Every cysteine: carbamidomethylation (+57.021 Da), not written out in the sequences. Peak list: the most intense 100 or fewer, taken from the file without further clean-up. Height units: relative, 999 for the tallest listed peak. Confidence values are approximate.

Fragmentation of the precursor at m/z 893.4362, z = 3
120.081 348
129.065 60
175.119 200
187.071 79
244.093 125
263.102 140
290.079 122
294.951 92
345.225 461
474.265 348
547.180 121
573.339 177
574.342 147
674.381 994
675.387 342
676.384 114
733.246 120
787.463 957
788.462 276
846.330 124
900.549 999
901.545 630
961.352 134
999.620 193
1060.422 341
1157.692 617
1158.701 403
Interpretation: AGECEADLDVFDQAGTVLLTVEGLR (0.99)
Modifications: only the fixed ones
Molecular formula: C114H184N30O42S
Calculated monoisotopic mass: 2677.2905 Da
Precursor mass error: -1.4 ppm
Share of listed intensity explained: 97%
Protein match: Mycolipanoate synthase (msl3, A0A089QRB9)
Protein positions: 1148-1172
Observed mass: 2677.287 Da
Matched peaks: Imm-F 120.081, b2 129.065, y1 175.119, internal GE 187.071, internal DQ 244.093, internal FD 263.102, internal EC 290.079, y3 345.225, y4 474.265, b5 547.180, y5 573.339, y6 674.381, y6 M+1 675.387, y6 M+2 676.384, b7 733.246, y7 787.463, y7 M+1 788.462, b8 846.330, y8 900.549, y8 M+1 901.545, b9 961.352, y9 999.620, b10 1060.422, y11 1157.692, y11 M+1 1158.701

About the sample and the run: Sampled organism(s): Mycobacterium tuberculosis TBR27. Recorded for this sample: material: inner membrane domain fraction; medium: Middlebrook 7H9 with OADC. Proteins were proteolysed with trypsin. MS instrument: Q Exactive.